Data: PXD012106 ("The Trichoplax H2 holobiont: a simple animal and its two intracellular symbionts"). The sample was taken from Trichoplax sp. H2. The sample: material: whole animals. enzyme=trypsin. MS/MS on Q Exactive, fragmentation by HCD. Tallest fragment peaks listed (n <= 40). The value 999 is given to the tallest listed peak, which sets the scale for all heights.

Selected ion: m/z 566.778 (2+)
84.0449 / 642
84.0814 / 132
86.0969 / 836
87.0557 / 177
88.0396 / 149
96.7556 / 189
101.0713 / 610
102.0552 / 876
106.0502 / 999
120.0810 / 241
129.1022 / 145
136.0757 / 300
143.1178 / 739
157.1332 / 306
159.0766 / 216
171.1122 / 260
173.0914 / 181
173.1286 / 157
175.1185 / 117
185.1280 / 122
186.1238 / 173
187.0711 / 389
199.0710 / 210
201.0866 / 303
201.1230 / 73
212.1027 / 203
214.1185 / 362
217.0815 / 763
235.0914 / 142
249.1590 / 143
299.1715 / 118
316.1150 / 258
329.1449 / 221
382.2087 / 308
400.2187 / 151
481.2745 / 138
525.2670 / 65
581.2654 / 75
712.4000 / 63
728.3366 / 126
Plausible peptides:
  GLQTVNVDAES (prob. 99%)
Modified residues: none
Molecular formula: C46H77N13O20
Share of listed intensity explained: 64%
Backbone bonds with an ion: 6 of 10
Neutral mass: 1131.541 Da
Order taken from the database: G1-L2, V5-V7, D8-A9
Assigned peaks: [(84.0449, "Imm-E-H2O"), (86.0969, "Imm-L/I"), (87.0557, "Imm-N"), (88.0396, "y1-H2O"), (101.0713, "Imm-Q"), (102.0552, "Imm-E"), (106.0502, "y1"), (143.1178, "a2"), (171.1122, "b2"), (217.0815, "y2-H2O"), (235.0914, "y2"), (299.1715, "b3"), (316.1150, "int(DAE)"), (329.1449, "int(NVD)"), (382.2087, "b4-H2O"), (400.2187, "b4"), (481.2745, "b5-H2O"), (712.4000, "b7")]